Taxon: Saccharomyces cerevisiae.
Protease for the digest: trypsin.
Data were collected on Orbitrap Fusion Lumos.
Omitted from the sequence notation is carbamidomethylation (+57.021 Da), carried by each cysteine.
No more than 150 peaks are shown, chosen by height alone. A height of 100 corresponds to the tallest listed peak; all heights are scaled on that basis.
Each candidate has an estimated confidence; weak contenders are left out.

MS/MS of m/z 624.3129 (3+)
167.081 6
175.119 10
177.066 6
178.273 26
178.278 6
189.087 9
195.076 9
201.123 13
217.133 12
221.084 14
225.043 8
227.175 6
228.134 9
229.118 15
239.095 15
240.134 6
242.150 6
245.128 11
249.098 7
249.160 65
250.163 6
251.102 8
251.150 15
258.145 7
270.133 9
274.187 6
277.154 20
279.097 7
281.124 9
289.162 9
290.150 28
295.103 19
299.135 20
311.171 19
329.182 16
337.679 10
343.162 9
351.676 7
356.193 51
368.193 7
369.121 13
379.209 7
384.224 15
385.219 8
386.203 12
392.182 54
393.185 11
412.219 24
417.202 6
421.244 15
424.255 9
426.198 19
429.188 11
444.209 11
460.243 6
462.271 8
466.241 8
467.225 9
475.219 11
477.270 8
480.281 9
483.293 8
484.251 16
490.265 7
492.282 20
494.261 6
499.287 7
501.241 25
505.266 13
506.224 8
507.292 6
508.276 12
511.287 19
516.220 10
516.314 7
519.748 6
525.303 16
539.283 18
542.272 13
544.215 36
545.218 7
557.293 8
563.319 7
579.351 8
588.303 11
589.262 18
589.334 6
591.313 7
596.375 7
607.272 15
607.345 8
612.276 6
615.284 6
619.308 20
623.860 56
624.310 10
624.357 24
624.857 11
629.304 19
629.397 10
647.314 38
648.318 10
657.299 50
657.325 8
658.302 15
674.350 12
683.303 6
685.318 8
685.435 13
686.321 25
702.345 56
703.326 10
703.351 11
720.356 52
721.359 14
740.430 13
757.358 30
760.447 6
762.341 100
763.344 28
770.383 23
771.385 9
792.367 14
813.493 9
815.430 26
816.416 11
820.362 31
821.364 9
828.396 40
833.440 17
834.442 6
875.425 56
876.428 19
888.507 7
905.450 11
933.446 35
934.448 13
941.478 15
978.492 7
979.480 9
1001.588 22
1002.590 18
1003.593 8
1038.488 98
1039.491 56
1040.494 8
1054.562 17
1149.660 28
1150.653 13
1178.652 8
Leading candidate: IYDLNTIYIDYQHLS
Assignment confidence: high, 99%
Molecular formula: C87H127N19O27
Theoretical neutral mass: 1869.9149 Da
Mass error: +1.1 ppm
From protein: DNA replication licensing factor MCM6 (MCM6, P53091)
Residues: 145-159
Order taken from the database: I1-Y2, H13-S15
Ion assignments: 356.19: y3 +HLS | 484.25: y4 +Q | 647.31: y5 +Y | 762.34: y6 +D | 875.43: y7 +I | 1038.49: y8 +Y | 519.75: y8++ | 277.15: b2 +IY | 392.18: b3 +D | 505.27: b4 +L | 619.31: b5 +N | 720.36: b6 +T | 833.44: b7 +I | 201.12: y2-H2O | 466.24: y4-H2O | 467.23: y4-NH3 | 629.30: y5-H2O | 702.35: b6-H2O | 703.33: b6-NH3 | 815.43: b7-H2O | 816.42: b7-NH3 | 978.49: b8-H2O | 979.48: b8-NH3 | 249.16: a2 | 477.27: a4 | 591.31: a5 | 624.31: precursor+++ | 311.17: int LNT-H2O | 329.18: int LNT | 343.16: int DLN | 379.21: int QHL | 429.19: int YQH | 444.21: int DLNT | 506.22: int YDLN | 542.27: int YQHL | 544.22: int DYQH | 250.16: a2 isotope | 393.19: b3 isotope | 545.22: int DYQH isotope | 648.32: y5 isotope | 703.35: b6-H2O isotope | 721.36: b6 isotope | 763.34: y6 isotope | 834.44: b7 isotope | 876.43: y7 isotope | 1039.49: y8 isotope | 1040.49: y8 2nd isotope